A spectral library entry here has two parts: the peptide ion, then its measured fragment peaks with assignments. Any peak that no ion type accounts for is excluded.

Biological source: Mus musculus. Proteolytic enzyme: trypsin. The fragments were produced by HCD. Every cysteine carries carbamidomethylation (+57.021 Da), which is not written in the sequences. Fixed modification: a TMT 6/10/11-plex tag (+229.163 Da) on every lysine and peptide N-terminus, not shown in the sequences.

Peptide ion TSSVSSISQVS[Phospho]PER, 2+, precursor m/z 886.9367
112.087;3 "imm R-NH3"
175.119;15 "y1"
227.103;1 "int(PE)"
230.171;11 "cleaved tag"
303.224;5 "a1"
331.219;5 "b1"
384.188;4 "y3-NH3"
401.216;13 "y3"
418.251;6 "b2"
470.238;3 "y4-H3PO4"
505.284;6 "b3"
569.305;1 "y5-H3PO4"
576.358;2 "a4"
604.352;7 "b4"
691.382;4 "b5"
760.403;5 "b6-H2O"
778.416;9 "b6"
784.395;2 "y7-H3PO4"
837.949;100 "precursor-H3PO4++"
863.504;2 "a7"
891.500;5 "b7"
978.525;4 "b8"
984.519;1 "y9-H3PO4"
1071.544;6 "y10-H3PO4"
1106.589;4 "b9"
1170.615;1 "y11-H3PO4"
1205.662;2 "b10"
1257.648;1 "y12-H3PO4"
1274.678;4 "b11-H3PO4"
1344.680;7 "y13-H3PO4"
Assignment confidence: 0.99

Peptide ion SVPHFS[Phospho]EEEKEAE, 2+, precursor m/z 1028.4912
110.072;12 "imm H"
230.171;72 "cleaved tag"
289.208;14 "a1"
317.203;100 "b1"
382.188;2 "int(PHF)"
388.277;54 "a2"
398.261;13 "b2-H2O"
416.272;89 "b2"
513.326;2 "b3"
622.388;6 "a4"
650.384;12 "b4"
705.401;15 "y4"
723.340;5 "y10-H3PO4++"
769.457;5 "a5"
771.871;5 "y11-H3PO4++"
797.447;5 "b5"
816.428;2 "y5-H2O"
834.443;8 "y5"
963.483;7 "y6"
1074.515;2 "y7-H2O"
1092.527;5 "y7"
1161.552;12 "y8-H3PO4"
1162.555;16 "y8-H3PO4 isotope"
1308.620;13 "y9-H3PO4"
1542.736;10 "y11-H3PO4"
1819.880;2 "b11-H2O"
Assignment confidence: 0.99

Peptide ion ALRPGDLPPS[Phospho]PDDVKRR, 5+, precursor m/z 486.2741
112.088;7 "imm R-NH3"
175.120;18 "y1"
230.171;9 "cleaved tag"
263.188;11 "y4+++"
270.109;6 "int(PGD)"
285.701;2 "b3++"
301.208;2 "b1"
301.530;6 "y5+++"
362.738;2 "b5++"
372.222;9 "y7+++"
385.764;2 "y4-NH3++"
394.278;5 "y4++"
414.293;1 "b2"
420.252;100 "b6++"
443.276;1 "y5-NH3++"
451.791;2 "y5++"
476.794;23 "b7++"
500.792;2 "y6-NH3++"
525.322;2 "b8++"
525.822;2 "b8++ isotope"
553.366;4 "b3-NH3"
557.831;2 "y7++"
592.343;4 "y8-H3PO4++"
608.358;2 "b10-H3PO4++"
640.869;6 "y9-H3PO4++"
641.371;7 "y9-H3PO4++ isotope"
Assignment confidence: 0.99

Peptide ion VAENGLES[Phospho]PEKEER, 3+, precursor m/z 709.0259
102.056;4 "imm E"
112.088;10 "imm R-NH3"
175.119;33 "y1"
230.171;48 "cleaved tag"
301.245;11 "a1"
304.162;20 "y2"
329.240;17 "b1"
395.736;5 "y4++"
400.277;15 "b2"
508.784;41 "y6++"
529.318;5 "b3"
543.293;5 "y7-H3PO4++"
643.361;5 "b4"
676.368;100 "precursor-H3PO4+++"
682.370;40 "b5-H2O"
692.873;5 "y10-H3PO4++"
700.384;25 "b5"
849.932;19 "y13-H3PO4++"
862.462;6 "b12-H3PO4++"
942.512;4 "b7"
1011.529;12 "b8-H3PO4"
Assignment confidence: 0.99

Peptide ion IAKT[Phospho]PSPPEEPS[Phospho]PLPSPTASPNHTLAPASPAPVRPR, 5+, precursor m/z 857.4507
102.056;6 "imm E"
110.072;18 "imm H"
141.103;5 "int(AP-CO)"
157.098;35 "int(PS-CO)"
167.082;30 "int(PS-H2O)"
169.097;6 "int(AP)"
171.113;7 "int(PT-CO)"
175.119;7 "y1"
181.098;7 "int(PT-H2O)"
183.150;26 "int(PL-CO)"
185.093;31 "int(PS)"
195.113;5 "int(PP)"
199.108;8 "int(PT)"
209.093;6 "int(PE-H2O)"
211.145;9 "int(PL)"
227.103;8 "int(PE)"
230.171;28 "cleaved tag"
252.135;9 "int(PTA-H2O)"
264.135;10 "int(PSP-H2O)"
270.146;6 "int(PTA)"
272.172;11 "y2"
282.145;6 "int(PSP)"
315.260;8 "a1"
324.156;7 "int(PPE)"
343.255;15 "b1"
356.146;7 "int(PEE)"
357.177;5 "int(SPTA)"
386.279;7 "b3++"
395.230;7 "int(PLPS)"
396.747;7 "y7++"
414.292;6 "b2"
427.798;61 "b4-H3PO4++"
453.199;23 "int(PPEE)"
476.788;5 "b4++"
519.841;15 "b6-H3PO4++"
559.824;61 "y11++"
607.368;6 "y5-NH3"
624.393;7 "y5"
637.284;12 "int(PSPPEE)"
666.893;7 "y13++"
667.392;7 "y13++ isotope"
679.706;14 "y20+++"
681.416;5 "b9-H3PO4++"
721.403;9 "b9-H2O++"
745.936;8 "b10-H3PO4++"
771.552;8 "b3"
775.463;5 "y7-NH3"
785.917;29 "b10-H2O++"
840.970;23 "y16++"
841.471;26 "y16++ isotope"
854.588;48 "b4-H3PO4"
877.961;11 "b12-H3PO4++"
884.486;12 "y17++"
884.987;15 "y17++ isotope"
917.943;14 "b12-H2O++"
920.001;8 "y18++"
920.504;10 "y18++ isotope"
970.529;10 "y19++"
971.029;13 "y19++ isotope"
1010.546;9 "y20-NH3++"
1019.056;25 "y20++"
1019.558;47 "y20++ isotope"
1030.583;18 "y10-NH3"
1038.674;8 "b6-H3PO4"
1047.612;13 "y10"
1054.063;6 "y21-NH3++"
1062.573;12 "y21++"
1063.072;21 "y21++ isotope"
1101.620;5 "y11-NH3"
1102.092;7 "y22-H2O++"
1102.592;19 "y22-NH3++"
1111.098;57 "y22++"
1111.599;100 "y22++ isotope"
1118.643;29 "y11"
1216.670;10 "b7-NH3"
Assignment confidence: 0.85
Alternatives: IAKTPS[Phospho]PPEEPS[Phospho]PLPSPTASPNHTLAPASPAPVRPR (0.05)